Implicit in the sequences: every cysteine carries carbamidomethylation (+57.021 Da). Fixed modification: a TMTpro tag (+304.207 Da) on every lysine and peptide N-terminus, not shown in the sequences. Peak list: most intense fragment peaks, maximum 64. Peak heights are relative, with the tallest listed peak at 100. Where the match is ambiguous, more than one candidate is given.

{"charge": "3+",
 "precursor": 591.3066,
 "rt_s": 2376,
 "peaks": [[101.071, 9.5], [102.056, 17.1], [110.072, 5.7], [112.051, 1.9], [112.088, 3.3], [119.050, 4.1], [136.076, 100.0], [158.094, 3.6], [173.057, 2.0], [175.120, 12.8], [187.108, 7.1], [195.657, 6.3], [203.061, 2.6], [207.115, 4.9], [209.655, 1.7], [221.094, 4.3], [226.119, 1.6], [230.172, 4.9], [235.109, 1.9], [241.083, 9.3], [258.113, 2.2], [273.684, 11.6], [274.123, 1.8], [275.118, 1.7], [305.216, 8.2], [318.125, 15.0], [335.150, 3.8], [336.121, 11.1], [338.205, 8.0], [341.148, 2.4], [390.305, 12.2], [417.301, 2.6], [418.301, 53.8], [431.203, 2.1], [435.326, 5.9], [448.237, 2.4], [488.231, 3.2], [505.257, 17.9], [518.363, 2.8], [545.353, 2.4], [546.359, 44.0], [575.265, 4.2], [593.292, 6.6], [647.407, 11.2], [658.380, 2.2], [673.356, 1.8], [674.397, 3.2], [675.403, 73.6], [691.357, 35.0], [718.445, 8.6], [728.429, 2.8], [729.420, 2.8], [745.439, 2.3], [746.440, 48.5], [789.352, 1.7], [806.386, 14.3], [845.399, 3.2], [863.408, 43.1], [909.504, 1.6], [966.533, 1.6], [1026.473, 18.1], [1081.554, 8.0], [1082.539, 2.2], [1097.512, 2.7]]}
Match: IQEAYGDVSGLCR (confidence 99%)
Modified residues: only the fixed ones | Molecular formula: C69[13C]7H123N19[15N]2O25S | Theoretical neutral mass: 1770.8895 Da | Mass error: +4.8 ppm | Intensity explained: 87% | Bond coverage: 11 of 12 | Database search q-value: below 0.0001 | Protein: Calcium-transporting ATPase (Atp2b3, Q0VF55) | Residues: 49-61 | Measured neutral mass: 1770.898 Da | Order taken from the database: V8-S9
Ion assignments:
ion	m/z
Imm-Q	101.07
Imm-E	102.06
Imm-R-NH3	112.09
Imm-Y	136.08
y1-NH3+	158.09
GD internal	173.06
y1+	175.12
VS internal	187.11
AY-CO internal	207.12
YG internal	221.09
AY internal	235.11
LC internal	274.12
tag ion	305.22
y2-NH3+	318.13
y2+	335.15
YGD internal	336.12
a1+	390.31
b1+	418.30
y3+	448.24
y4-NH3+	488.23
y4+	505.26
a2+	518.36
b2+	546.36
y5-NH3+	575.27
a3+	647.41
b3-NH3+	658.38
b3+	675.40
y6+	691.36
a4+	718.45
b4-H2O+	728.43
b4-NH3+	729.42
b4+	746.44
y7-NH3+	789.35
y7+	806.39
y8-H2O+	845.40
y8+	863.41
b5+	909.50
b6+	966.53
y9+	1026.47
b7+	1081.55
y10+	1097.51

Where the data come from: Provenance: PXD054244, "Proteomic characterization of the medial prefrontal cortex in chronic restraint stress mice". Source organism: Mus musculus. Recorded for this sample: material: medial prefrontal cortex. Protease for the digest: trypsin. For these measurements the instrument was Orbitrap Fusion Lumos.